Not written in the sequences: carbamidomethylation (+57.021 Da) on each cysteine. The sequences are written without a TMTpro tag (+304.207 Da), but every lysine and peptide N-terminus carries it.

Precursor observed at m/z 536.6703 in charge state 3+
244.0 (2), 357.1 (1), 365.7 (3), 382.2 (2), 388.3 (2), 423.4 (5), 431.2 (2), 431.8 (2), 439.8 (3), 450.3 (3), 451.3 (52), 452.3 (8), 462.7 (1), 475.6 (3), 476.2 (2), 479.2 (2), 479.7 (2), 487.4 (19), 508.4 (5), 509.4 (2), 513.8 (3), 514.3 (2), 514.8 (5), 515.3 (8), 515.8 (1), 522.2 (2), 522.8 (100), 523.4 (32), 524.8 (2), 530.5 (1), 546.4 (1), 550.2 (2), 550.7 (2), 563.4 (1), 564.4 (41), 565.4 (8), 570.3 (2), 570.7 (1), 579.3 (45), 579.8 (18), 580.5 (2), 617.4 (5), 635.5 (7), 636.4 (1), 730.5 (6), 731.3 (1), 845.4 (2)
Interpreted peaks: y1 = 451.3 | y2 = 564.4 | y3 = 635.5 | y5^2 = 439.8 | b3 = 617.4 | b4 = 730.5 | b4^2 = 365.7 | b5 = 845.4 | b5^2 = 423.4 | b7^2 = 522.8 | b8^2 = 579.3 | b7-18^2 = 513.8 | b6^2 or y6-18^2 = 487.4 | y1 M+1 = 452.3 | y2 M+1 = 565.4 | y3 M+1 = 636.4 | b4 M+1 = 731.3
Ranked matches:
- QALLDQALK, 99%
Formula: C60[13C]14H128N14[15N]4O20 | Bond coverage: 6 of 8 | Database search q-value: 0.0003 | Order taken from the database: Q1-L3

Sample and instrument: Sample origin: Streptomyces formicae. Sample conditions: material: whole-cell biomass; medium: SFM agar; time: 5 days growth. Protein cleavage by trypsin. Mass spectrometer: Orbitrap Eclipse. Fragmentation method: CID. Fragment masses are of low resolution, good to about 0.5 m/z.